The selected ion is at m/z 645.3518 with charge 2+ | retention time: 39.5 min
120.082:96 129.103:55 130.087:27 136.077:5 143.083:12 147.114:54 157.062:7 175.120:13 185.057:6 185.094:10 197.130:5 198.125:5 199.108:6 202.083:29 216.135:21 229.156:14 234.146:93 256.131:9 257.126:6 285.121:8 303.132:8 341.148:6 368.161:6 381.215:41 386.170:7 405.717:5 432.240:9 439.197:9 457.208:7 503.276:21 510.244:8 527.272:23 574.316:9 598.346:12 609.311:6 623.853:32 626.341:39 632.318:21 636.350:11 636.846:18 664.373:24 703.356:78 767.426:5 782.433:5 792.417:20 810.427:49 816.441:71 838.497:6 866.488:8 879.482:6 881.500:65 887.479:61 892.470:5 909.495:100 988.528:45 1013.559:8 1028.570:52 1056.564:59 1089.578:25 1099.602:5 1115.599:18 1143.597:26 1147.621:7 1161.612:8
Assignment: (+43.01)-VNNRVPSVFSK 85%; alternatively another sequence or form 15%
Modified residues: carbamylation on the N-terminus
Calculated mass: 1288.6888 Da
Error: +0.2 ppm
Explained intensity: 64%
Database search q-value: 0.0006
Protein: Small ribosomal subunit protein uS4 (LOC113502023, A0A7E5WFJ6)
Species: Trichoplusia ni
Order taken from the database: N3-R4, P6-S7
Fragment assignments: b8 (909.495); F immonium (120.082); y2 (234.146); a8 (881.500); b9 (1056.564); y1-H2O (129.103); y1 (147.114); a9 (1028.570); b7 (810.427); y3 (381.215); b5 (626.341); y1-NH3 (130.087); b10 (1143.597); y6 (664.373); b4 (527.272); y2-H2O (216.135); b7-H2O (792.417); precursor-NH3²⁺ (636.846); a10 (1115.599); b1 (143.083); a5 (598.346); precursor-H2O²⁺ (636.350); int(PS) (185.094); y10²⁺ (574.316); b4-NH3 (510.244); y10 (1147.621); b2 (257.126); b5-NH3 (609.311); a7 (782.433); int(VP) (197.130); b8-NH3 (892.470); b7²⁺ (405.717)

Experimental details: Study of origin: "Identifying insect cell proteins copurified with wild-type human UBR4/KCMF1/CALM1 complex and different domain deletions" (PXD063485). Source species: Trichoplusia ni. Human UBR4/KCMF1/CALM1 E4 ubiquitin ligase complexes (wild type and deletions of the KCMF1 ZZ-DZB domain, the UBR4 BS2 domain or the UBR4 UBL domain) were purified from insect cells. LC-MS identified insect proteins that copurify with the complexes, looking for proteins lost on domain deletion. Digests with three proteases were used to map the native N-termini of the copurified proteins. Each run is a combined search result covering several complex variants. Sample details: strain: High Five cells; material: purified recombinant human UBR4/KCMF1/CALM1 complex with copurified insect proteins; extract: HisTrap affinity and size-exclusion purification. Proteins were cut into peptides with trypsin. Instrument used: Orbitrap Exploris 480. Fragmentation used: HCD.